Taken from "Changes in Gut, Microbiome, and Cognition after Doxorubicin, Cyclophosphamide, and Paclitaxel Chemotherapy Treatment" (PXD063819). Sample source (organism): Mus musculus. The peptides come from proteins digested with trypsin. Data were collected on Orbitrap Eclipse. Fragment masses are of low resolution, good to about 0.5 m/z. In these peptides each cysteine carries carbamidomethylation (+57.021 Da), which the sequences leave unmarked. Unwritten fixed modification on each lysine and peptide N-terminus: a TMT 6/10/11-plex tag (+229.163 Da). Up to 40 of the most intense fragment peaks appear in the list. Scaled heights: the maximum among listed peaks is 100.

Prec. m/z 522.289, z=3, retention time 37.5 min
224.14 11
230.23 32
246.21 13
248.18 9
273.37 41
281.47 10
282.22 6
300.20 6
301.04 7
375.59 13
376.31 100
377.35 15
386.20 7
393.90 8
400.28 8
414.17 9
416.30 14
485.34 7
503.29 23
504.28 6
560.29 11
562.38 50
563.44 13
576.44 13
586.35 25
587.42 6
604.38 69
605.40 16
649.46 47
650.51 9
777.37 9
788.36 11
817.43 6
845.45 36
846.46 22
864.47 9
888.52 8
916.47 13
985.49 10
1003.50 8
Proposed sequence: WSTPSGASWK
ID confidence: secure
PTMs: only the fixed ones
Calculated monoisotopic mass: 1563.8451 Da
Intensity explained: 75%
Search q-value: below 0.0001
Protein: Peroxisomal bifunctional enzyme (Ehhadh, Q9DBM2)
Residues the ladder does not order: none
Identified fragments: 376.31: y1; 377.35: y1 isotope; 414.17: b6-H2O(2+); 416.30: b1; 485.34: b2-H2O; 503.29: b2; 504.28: b2 isotope; 562.38: y2; 563.44: y2 isotope; 576.44: a3; 586.35: b3-H2O or b9-H2O(2+); 604.38: b3; 605.40: b3 isotope; 649.46: y3; 650.51: y3 isotope; 777.37: y5; 788.36: b5; 817.43: a6; 845.45: b6; 846.46: b6 isotope; 864.47: y6; 888.52: a7; 916.47: b7; 985.49: b8-H2O; 1003.50: b8